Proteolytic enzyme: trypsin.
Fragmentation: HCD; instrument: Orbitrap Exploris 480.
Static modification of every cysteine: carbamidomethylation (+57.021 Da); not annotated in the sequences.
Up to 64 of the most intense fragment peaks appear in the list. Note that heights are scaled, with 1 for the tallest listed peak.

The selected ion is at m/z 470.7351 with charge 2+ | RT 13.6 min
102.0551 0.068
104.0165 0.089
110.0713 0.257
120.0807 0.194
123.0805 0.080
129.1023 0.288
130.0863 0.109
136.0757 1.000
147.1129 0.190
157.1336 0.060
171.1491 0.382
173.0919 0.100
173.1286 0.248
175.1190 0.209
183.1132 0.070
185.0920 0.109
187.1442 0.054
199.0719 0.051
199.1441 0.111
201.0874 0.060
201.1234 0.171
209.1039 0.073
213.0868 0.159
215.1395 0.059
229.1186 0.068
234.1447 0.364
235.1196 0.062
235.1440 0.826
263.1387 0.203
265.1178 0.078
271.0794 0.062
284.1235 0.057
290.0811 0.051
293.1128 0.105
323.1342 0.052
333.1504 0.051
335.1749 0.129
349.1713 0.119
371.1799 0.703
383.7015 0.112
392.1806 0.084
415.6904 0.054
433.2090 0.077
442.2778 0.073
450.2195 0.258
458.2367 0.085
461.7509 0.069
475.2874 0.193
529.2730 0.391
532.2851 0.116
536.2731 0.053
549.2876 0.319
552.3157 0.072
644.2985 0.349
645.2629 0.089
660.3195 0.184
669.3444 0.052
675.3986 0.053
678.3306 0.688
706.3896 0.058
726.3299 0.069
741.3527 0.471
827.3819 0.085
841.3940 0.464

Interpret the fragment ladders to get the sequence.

The precursor appears at m/z 470.7351 with charge 2+; its neutral mass is 939.456 Da.

y series (read from the C-terminus; start 19.018, water plus a proton):
y1 147.1129: +128.0951 = K
y2 234.1447: +87.0318 = S
y3 349.1713: +115.0266 = D
y4 450.2195: +101.0482 = T
y5 549.2876: +99.0681 = V
y6 678.3306: +129.0430 = E
y7 841.3940: +163.0634 = Y
Subtracting the last y ion from MH+: 99.07 = V

b series (read from the N-terminus; start 1.007, a proton):
b2 263.1387: +262.1314 = possibly V + Y
b3 392.1806: +129.0419 = E

The matched sequence, VYEVTDSK, has a theoretical mass of 939.455 Da.

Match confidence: high, 99%
Fragment annotation:
147.1129: y1
234.1447: y2
349.1713: y3
450.2195: y4
549.2876: y5
678.3306: y6
841.3940: y7
263.1387: b2
392.1806: b3
129.1023: y1-H2O
130.0863: y1-NH3
660.3195: y6-H2O
235.1440: a2
173.1286: VT-CO internal
183.1132: VT-H2O internal
201.1234: VT internal
229.1186: EV internal
265.1178: YE-CO internal
293.1128: YE internal
102.0551: imm(E)
136.0757: imm(Y)